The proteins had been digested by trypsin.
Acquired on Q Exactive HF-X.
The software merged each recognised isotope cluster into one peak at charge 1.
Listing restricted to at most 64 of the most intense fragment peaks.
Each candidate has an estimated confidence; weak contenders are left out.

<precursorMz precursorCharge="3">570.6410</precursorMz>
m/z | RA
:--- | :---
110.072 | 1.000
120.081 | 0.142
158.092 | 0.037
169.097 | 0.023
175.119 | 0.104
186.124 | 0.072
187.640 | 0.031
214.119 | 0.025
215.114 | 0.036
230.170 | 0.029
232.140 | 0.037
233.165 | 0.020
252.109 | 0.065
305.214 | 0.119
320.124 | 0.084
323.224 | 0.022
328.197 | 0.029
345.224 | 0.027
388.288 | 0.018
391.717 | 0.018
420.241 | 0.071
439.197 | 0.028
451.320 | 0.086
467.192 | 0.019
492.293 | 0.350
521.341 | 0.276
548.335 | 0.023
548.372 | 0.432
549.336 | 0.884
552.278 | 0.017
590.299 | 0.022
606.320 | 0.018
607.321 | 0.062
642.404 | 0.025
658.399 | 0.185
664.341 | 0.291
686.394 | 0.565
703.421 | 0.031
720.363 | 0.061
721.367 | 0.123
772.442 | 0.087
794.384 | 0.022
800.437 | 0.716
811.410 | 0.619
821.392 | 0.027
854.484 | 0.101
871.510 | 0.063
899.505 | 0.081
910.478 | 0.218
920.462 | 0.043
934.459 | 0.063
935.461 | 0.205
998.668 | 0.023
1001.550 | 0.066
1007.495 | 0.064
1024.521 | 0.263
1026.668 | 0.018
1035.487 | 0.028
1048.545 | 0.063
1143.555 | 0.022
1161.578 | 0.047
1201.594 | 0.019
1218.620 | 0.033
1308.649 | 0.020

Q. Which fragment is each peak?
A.
- 110.07: immonium H
- 120.08: immonium F
- 158.09: y1-NH3+
- 175.12: y1+
- 186.12: internal-NV-CO
- 214.12: internal-NV
- 215.11: y2-NH3+
- 232.14: y2+
- 252.11: internal-HN
- 305.21: cleaved tag
- 320.12: internal-FGD
- 328.20: y3-NH3+
- 345.22: y3+
- 391.72: b4-H2O++
- 467.19: internal-FGDF
- 492.29: y4+
- 521.34: a2+
- 549.34: b2+
- 590.30: y5-NH3+
- 607.32: y5+
- 658.40: a3+
- 664.34: y6+
- 686.39: b3+
- 772.44: a4+
- 794.38: y7-NH3+
- 800.44: b4+
- 811.41: y7+
- 871.51: a5+
- 899.51: b5+
- 910.48: y8+
- 1007.50: y9-NH3+
- 1024.52: y9+
- 1161.58: y10+
- 1201.59: b8-NH3+
- 1218.62: b8+
- 1308.65: y11+

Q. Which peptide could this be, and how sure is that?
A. [+304.2071]-PFHNVFGDFLGR
How sure: 99%

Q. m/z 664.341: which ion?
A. Peak at m/z 664.341, assigned y6+: the last 6 residues (GDFLGR), charge 1+.

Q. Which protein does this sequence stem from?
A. Filamin-C (FLNC, A0A9F5IMK9), residues 2220 to 2231.

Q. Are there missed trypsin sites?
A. The peptide contains none.